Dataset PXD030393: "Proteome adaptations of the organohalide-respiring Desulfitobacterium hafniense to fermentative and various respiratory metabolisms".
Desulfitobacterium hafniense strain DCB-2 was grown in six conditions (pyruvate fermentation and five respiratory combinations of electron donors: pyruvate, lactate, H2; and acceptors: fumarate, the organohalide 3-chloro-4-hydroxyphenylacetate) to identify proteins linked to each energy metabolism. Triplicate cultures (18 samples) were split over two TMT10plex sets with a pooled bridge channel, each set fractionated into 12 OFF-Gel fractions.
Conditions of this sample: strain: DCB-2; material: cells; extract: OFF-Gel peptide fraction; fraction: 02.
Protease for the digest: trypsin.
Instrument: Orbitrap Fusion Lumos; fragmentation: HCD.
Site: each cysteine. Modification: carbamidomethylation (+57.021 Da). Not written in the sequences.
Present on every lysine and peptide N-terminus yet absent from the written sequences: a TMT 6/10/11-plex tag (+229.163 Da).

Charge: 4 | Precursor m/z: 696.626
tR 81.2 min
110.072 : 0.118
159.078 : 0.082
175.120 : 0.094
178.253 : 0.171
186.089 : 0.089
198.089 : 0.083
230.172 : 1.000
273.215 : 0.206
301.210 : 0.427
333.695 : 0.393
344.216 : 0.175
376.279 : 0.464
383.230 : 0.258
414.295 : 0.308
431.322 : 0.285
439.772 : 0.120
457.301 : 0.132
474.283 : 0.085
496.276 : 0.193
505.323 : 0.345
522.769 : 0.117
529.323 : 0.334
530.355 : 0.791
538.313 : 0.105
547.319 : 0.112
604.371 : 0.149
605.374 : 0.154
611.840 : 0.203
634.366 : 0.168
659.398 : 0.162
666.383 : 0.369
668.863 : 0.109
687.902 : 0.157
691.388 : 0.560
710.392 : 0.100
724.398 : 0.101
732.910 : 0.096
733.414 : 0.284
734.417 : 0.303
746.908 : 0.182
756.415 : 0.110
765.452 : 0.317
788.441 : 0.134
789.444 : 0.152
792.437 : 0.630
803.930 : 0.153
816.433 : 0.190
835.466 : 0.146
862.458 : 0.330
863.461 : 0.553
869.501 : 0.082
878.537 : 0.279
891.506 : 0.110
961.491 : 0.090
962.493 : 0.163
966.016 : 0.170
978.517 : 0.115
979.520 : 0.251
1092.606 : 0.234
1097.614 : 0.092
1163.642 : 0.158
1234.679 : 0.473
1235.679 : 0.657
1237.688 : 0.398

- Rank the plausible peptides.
  ALDHVLSQENGVNAGSAVTGEEK
Confidence in the match: 0.99

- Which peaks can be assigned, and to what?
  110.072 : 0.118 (H immonium)
159.078 : 0.082 (internal SA)
175.120 : 0.094 (none)
178.253 : 0.171 (none)
186.089 : 0.089 (internal NA)
198.089 : 0.083 (none)
230.172 : 1.000 (intact tag)
273.215 : 0.206 (a1)
301.210 : 0.427 (b1)
333.695 : 0.393 (b4^2+)
344.216 : 0.175 (none)
376.279 : 0.464 (y1)
383.230 : 0.258 (b5^2+)
414.295 : 0.308 (b2)
431.322 : 0.285 (none)
439.772 : 0.120 (b6^2+)
457.301 : 0.132 (none)
474.283 : 0.085 (b7-18^2+)
496.276 : 0.193 (none)
505.323 : 0.345 (y2)
522.769 : 0.117 (none)
529.323 : 0.334 (b3)
530.355 : 0.791 (none)
538.313 : 0.105 (b8-18^2+)
547.319 : 0.112 (b8^2+)
604.371 : 0.149 (none)
605.374 : 0.154 (none)
611.840 : 0.203 (b9^2+)
634.366 : 0.168 (y3)
659.398 : 0.162 (none)
666.383 : 0.369 (b4)
668.863 : 0.109 (b10^2+)
687.902 : 0.157 (none)
691.388 : 0.560 (y4)
710.392 : 0.100 (none)
724.398 : 0.101 (none)
732.910 : 0.096 (none)
733.414 : 0.284 (none)
734.417 : 0.303 (none)
746.908 : 0.182 (b12^2+)
756.415 : 0.110 (none)
765.452 : 0.317 (b5)
788.441 : 0.134 (none)
789.444 : 0.152 (none)
792.437 : 0.630 (y5)
803.930 : 0.153 (b13^2+)
816.433 : 0.190 (none)
835.466 : 0.146 (none)
862.458 : 0.330 (none)
863.461 : 0.553 (none)
869.501 : 0.082 (none)
878.537 : 0.279 (b6)
891.506 : 0.110 (y6)
961.491 : 0.090 (none)
962.493 : 0.163 (none)
966.016 : 0.170 (none)
978.517 : 0.115 (none)
979.520 : 0.251 (none)
1092.606 : 0.234 (none)
1097.614 : 0.092 (none)
1163.642 : 0.158 (none)
1234.679 : 0.473 (none)
1235.679 : 0.657 (none)
1237.688 : 0.398 (none)

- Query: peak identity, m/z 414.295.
  The identity of the m/z 414.295 peak is b2: the first 2 residues (AL), charge 1+.

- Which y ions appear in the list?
  y1, y2, y3, y4, y5 and y6.

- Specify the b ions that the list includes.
  b1, b2, b3, b4, b5, b6, b8, b9, b10, b12 and b13.

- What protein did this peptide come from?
  Peptidase U32 (Dhaf_0229, B8G0M8), residues 273 to 295.